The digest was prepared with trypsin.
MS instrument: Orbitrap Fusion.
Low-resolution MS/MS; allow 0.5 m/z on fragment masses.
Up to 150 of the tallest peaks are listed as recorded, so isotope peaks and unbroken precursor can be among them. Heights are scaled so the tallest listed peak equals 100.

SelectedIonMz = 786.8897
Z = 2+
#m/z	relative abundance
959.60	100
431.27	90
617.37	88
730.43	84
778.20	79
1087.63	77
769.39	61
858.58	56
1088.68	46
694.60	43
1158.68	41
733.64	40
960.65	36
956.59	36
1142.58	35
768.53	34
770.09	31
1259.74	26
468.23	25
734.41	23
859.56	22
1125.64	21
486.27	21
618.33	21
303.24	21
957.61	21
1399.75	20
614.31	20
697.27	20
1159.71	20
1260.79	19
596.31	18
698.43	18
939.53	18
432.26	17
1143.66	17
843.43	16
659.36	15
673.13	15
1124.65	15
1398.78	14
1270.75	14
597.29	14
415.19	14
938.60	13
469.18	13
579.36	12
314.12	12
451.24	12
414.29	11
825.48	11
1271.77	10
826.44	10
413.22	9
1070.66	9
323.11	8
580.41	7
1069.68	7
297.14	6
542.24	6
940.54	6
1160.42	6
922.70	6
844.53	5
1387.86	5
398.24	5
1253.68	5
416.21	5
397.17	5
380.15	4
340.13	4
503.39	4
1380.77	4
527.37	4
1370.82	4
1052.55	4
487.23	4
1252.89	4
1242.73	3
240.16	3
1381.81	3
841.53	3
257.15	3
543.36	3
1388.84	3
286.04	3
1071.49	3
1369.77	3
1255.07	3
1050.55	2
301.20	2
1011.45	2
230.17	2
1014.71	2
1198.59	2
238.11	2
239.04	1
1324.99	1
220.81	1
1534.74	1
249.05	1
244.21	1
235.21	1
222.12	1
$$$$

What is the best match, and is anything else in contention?
1. GQQTAQTQLE[+57.0215]QQR (0.90)

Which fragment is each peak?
[(297.14, "b3-NH3"), (303.24, "y2"), (314.12, "b3"), (397.17, "b4-H2O"), (398.24, "b4-NH3"), (413.22, "y3-H2O"), (414.29, "y3-NH3"), (415.19, "b4"), (416.21, "b4 13C"), (431.27, "y3"), (432.26, "y3 13C"), (468.23, "b5-H2O"), (486.27, "b5"), (487.23, "b5 13C"), (596.31, "b6-H2O"), (614.31, "b6"), (617.37, "y4"), (618.33, "y4 13C"), (694.60, "y11^2"), (730.43, "y5"), (778.20, "precursor-H2O^2"), (825.48, "b8-H2O"), (841.53, "y6-NH3"), (843.43, "b8"), (844.53, "b8 13C"), (858.58, "y6"), (859.56, "y6 13C"), (938.60, "b9-H2O"), (939.53, "b9-NH3"), (940.54, "b9-NH3 13C"), (956.59, "b9"), (957.61, "b9 13C"), (959.60, "y7"), (960.65, "y7 13C"), (1069.68, "y8-H2O"), (1070.66, "y8-NH3"), (1071.49, "y8-NH3 13C"), (1087.63, "y8"), (1088.68, "y8 13C"), (1124.65, "b10-H2O"), (1125.64, "b10-NH3"), (1142.58, "b10"), (1143.66, "b10 13C"), (1158.68, "y9"), (1159.71, "y9 13C"), (1253.68, "b11-NH3"), (1259.74, "y10"), (1260.79, "y10 13C"), (1270.75, "b11"), (1271.77, "b11 13C"), (1369.77, "y11-H2O"), (1380.77, "b12-H2O"), (1387.86, "y11"), (1388.84, "y11 13C"), (1398.78, "b12")]

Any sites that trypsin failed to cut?
None were missed.

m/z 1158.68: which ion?
You are looking at y9 at m/z 1158.68, which corresponds to the last 9 residues (AQTQLEQQR), charge 1+.

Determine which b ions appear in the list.
b3, b4, b5, b6, b8, b9, b10, b11 and b12.

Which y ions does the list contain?
y2, y3, y4, y5, y6, y7, y8, y9, y10 and y11.